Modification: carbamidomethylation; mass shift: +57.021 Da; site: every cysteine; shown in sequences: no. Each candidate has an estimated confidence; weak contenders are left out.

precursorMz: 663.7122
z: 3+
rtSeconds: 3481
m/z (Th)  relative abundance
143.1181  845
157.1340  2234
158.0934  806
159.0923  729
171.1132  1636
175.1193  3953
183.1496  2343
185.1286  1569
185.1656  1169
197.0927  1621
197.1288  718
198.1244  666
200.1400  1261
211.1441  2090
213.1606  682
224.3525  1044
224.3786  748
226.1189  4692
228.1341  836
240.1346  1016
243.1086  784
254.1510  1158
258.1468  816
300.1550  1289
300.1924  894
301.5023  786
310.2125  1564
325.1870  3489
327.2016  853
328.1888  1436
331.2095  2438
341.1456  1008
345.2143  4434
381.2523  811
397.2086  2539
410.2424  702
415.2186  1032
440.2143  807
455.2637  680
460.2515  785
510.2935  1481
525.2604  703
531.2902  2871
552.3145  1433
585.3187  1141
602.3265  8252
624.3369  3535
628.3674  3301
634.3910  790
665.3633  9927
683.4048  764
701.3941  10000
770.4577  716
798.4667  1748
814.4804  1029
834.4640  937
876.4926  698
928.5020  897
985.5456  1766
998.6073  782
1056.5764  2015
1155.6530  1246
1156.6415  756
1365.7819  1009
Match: ALDPQVPIVAGNIVAAEGVR
Estimated confidence: 99%
Could also be: -
Elemental formula: C88H149N25O27; Bonds covered: 15 of 19; Order taken from the database: A1-L2, P7-I8, G11-N12, G18-V19
Identified fragments: 143.1181 -> int. VA-CO | 157.1340 -> a2 | 158.0934 -> y1-NH3 | 171.1132 -> int. VA | 175.1193 -> y1 | 183.1496 -> int. PI-CO | 185.1286 -> b2 | 185.1656 -> int. IV-CO | 197.1288 -> int. VP | 198.1244 -> int. PQ-CO | 200.1400 -> int. QV-CO | 211.1441 -> int. PI | 213.1606 -> int. IV | 226.1189 -> int. PQ | 228.1341 -> int. QV | 243.1086 -> int. AGN | 300.1550 -> b3 | 310.2125 -> int. VPI | 325.1870 -> int. PQV | 327.2016 -> int. NIV | 331.2095 -> y3 | 341.1456 -> int. DPQ | 381.2523 -> int. PIVA | 397.2086 -> b4 | 440.2143 -> int. DPQV | 460.2515 -> y4 | 525.2604 -> b5 | 531.2902 -> y5 | 552.3145 -> int. PIVAGN | 602.3265 -> y6 | 624.3369 -> b6 | 634.3910 -> int. PQVPIV | 683.4048 -> y14++ | 701.3941 -> y7 | 814.4804 -> y8 | 834.4640 -> b8 | 985.5456 -> y10 | 1056.5764 -> y11 | 1155.6530 -> y12 | 1365.7819 -> y14

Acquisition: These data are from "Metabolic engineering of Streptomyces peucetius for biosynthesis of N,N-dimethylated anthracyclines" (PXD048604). The material is from Streptomyces peucetius subsp. caesius. The industrial Streptomyces peucetius strain G001 was engineered with aclarubicin and rhodomycin pathway genes and a dnrS deletion to produce N,N-dimethylated anthracyclines. Label-free quantitative proteomics of the engineered strain MAG304, grown in E1 medium and harvested after 2, 3 or 4 days, was used to check whether the P450 DoxA is abundant enough. Proteins were proteolysed with trypsin. Data were collected with HCD fragmentation on Q Exactive HF.